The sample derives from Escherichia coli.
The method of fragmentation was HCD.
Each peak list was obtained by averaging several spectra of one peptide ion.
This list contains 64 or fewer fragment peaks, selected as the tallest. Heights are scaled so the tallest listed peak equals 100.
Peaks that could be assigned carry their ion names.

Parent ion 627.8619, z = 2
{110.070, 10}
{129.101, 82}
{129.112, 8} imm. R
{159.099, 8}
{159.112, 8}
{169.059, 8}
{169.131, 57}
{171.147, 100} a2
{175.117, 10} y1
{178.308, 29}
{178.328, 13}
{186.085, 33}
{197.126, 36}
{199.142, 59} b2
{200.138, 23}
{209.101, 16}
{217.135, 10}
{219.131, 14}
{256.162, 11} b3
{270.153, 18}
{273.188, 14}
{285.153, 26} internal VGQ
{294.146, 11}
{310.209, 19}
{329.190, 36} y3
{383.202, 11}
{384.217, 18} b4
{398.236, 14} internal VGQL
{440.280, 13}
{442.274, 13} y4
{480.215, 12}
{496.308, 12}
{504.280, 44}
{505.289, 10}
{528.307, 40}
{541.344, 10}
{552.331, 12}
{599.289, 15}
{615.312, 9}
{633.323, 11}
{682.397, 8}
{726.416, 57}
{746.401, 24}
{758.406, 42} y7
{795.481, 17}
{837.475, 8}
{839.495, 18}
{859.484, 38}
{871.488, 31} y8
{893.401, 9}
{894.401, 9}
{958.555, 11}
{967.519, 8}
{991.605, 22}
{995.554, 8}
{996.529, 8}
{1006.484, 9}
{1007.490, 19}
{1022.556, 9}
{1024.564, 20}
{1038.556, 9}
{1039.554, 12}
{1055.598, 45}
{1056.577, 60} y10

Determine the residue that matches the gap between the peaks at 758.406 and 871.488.
Gap: 113.082 | Match: leucine or isoleucine (L/I) | Residue mass: 113.084

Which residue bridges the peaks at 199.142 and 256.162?
Gap 57.020: glycine (G), residue mass 57.021.

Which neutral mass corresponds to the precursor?
Multiplying (m/z − 1.00728) by 2 gives a neutral mass of 1253.709 Da.

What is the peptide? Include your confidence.
VVGQLGQV[Dioxidation]LGPR (0.99)

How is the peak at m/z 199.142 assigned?
The annotation at m/z 199.142 is b2, which stands for the first 2 residues (VV), charge 1+.

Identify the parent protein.
Large ribosomal subunit protein uL1 (rplA, P0A7L0), residues 123 to 134.

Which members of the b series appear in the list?
b2, b3 and b4.